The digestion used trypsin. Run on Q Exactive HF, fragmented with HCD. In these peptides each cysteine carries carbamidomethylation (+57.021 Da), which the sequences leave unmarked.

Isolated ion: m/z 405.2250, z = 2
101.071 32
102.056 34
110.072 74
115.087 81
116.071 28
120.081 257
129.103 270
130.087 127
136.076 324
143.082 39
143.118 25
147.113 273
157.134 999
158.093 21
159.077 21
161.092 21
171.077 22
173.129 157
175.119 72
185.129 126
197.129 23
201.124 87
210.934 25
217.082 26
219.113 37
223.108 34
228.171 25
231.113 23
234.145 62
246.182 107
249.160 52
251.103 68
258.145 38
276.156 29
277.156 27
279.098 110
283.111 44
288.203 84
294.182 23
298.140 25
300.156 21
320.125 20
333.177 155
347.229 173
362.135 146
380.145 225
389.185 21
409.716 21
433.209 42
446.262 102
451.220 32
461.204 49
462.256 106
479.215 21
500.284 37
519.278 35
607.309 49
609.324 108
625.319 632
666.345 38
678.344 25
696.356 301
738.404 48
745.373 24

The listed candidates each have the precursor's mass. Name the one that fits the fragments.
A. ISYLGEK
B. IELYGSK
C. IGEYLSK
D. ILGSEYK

The answer is A, ISYLGEK.

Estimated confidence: near certain
Interpreted peaks: y1 at 147.113, y2 at 276.156, y3 at 333.177, y4 at 446.262, y5 at 609.324, y6 at 696.356, b2 at 201.124, y1-H2O at 129.103, y1-NH3 at 130.087, y2-H2O at 258.145, y6-H2O at 678.344, a2 at 173.129, int. LGE at 300.156, immonium E at 102.056, immonium Y at 136.076